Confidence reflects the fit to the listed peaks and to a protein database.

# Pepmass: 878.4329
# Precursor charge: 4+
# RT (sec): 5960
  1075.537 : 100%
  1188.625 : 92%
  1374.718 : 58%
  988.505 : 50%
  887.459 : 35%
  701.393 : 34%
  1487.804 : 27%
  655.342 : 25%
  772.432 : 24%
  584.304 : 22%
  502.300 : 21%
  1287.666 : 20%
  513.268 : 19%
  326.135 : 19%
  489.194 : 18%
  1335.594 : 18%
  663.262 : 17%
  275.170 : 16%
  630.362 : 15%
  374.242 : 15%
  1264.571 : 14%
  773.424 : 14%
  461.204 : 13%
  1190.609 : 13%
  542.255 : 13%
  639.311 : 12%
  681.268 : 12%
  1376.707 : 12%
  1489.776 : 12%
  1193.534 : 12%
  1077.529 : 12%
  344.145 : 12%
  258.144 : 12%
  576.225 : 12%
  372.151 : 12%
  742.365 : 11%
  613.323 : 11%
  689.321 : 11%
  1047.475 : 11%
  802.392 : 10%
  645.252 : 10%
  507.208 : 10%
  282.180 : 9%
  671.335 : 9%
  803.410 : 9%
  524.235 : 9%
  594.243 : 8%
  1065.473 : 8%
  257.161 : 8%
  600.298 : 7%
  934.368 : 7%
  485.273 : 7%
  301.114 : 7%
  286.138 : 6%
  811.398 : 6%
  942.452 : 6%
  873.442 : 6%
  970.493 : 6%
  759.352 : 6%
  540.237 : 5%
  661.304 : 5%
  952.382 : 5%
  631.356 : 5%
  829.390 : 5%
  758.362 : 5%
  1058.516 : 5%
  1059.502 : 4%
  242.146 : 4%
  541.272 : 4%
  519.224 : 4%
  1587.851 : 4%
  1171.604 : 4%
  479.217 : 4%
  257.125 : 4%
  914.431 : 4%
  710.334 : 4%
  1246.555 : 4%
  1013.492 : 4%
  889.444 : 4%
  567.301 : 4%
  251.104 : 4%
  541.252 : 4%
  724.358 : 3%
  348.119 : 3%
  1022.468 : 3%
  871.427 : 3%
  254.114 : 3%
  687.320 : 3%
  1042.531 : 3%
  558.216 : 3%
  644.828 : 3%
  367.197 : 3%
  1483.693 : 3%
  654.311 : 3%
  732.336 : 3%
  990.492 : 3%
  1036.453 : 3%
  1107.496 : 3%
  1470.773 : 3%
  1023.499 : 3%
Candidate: EVDYSSPSSLQAAFAGQDAVISVISTDAAQQVQK
Posterior probability: 99%
Other contenders: none
Modifications: none; Formula: C151H240N40O56; Calculated monoisotopic mass: 3509.7162 Da; Mass error: -3.9 ppm; Backbone bonds with an ion: 21 of 33; Protein match: NmrA-like domain-containing protein (SMACR_07474, A0A8S8ZJ84); Precursor neutral mass: 3509.702 Da; Order not fixed by the main ion series: E1-D3, P7-S9, F14-V20, S22-V23, Q33-K34
Interpreted peaks: 251.10 [int(YS)], 257.13 [int(QQ)], 257.16 [y2-18], 258.14 [y2-17], 275.17 [y2], 286.14 [int(DAV)], 301.11 [int(GQD)], 326.14 [b3-18], 344.15 [b3], 372.15 [int(AGQD)], 374.24 [y3], 479.22 [a4], 485.27 [y4-17], 489.19 [b4-18], 502.30 [y4], 507.21 [b4], 513.27 [int(PSSLQ)], 576.23 [b5-18], 584.30 [int(PSSLQA)], 594.24 [b5], 613.32 [y5-17], 630.36 [y5], 663.26 [b6-18], 681.27 [b6], 701.39 [y6], 772.43 [y7], 887.46 [y8], 934.37 [b9-18], 952.38 [b9], 970.49 [y9-18], 988.51 [y9], 1047.48 [b10-18], 1058.52 [y10-17], 1065.47 [b10], 1075.54 [y10], 1171.60 [y11-17], 1188.63 [y11], 1193.53 [b11], 1246.56 [b12-18], 1264.57 [b12], 1335.59 [b13], 1374.72 [y13], 1470.77 [y14-17], 1487.80 [y14]

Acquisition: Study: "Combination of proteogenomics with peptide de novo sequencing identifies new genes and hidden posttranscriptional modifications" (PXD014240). The analysed material came from Sordaria macrospora. Sample conditions: strain: R19027 (wild type); genotype: wild type; genome: PRJNA391581; material: mycelium; time: 7 days; medium: BMM liquid medium; method: trypsin digestion, pH 8. Proteins were cut into peptides with trypsin.